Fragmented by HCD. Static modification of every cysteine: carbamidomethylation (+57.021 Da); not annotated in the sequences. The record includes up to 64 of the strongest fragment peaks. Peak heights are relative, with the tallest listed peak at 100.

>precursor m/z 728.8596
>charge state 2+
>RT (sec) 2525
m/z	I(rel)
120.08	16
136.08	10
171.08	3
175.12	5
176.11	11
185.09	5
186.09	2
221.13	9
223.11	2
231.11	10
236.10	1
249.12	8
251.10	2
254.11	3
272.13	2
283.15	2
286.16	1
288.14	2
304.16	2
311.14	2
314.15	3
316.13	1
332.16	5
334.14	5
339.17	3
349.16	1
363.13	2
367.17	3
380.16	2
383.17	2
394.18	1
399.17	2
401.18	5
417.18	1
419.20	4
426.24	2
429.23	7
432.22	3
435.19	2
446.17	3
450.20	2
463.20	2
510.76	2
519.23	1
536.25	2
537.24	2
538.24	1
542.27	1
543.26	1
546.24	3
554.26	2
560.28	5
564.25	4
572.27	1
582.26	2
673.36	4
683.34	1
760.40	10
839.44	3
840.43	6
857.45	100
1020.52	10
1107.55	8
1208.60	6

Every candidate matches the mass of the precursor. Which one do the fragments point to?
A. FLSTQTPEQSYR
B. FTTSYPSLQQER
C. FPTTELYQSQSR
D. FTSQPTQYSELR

B; FTTSYPSLQQER. Counting the matched b and y ions gives 1 for A, 13 for B, 1 for C and 3 for D.

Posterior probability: 0.99
Fragment annotation: 120.08 = imm F; 136.08 = imm Y; 175.12 = y1; 185.09 = int. PS; 221.13 = a2; 223.11 = int. SY-CO; 231.11 = b2-H2O; 249.12 = b2; 251.10 = int. SY; 286.16 = y2-H2O; 304.16 = y2; 332.16 = b3-H2O; 419.20 = b4-H2O; 426.24 = int. PSLQ; 429.23 = y7++; 432.22 = y3; 435.19 = int. SYPS; 510.76 = y8++; 542.27 = y4-H2O; 543.26 = y4-NH3; 560.28 = y4; 582.26 = b5-H2O; 673.36 = y5; 683.34 = int. PSLQQE; 760.40 = y6; 839.44 = y7-H2O; 840.43 = y7-NH3; 857.45 = y7; 1020.52 = y8; 1107.55 = y9; 1208.60 = y10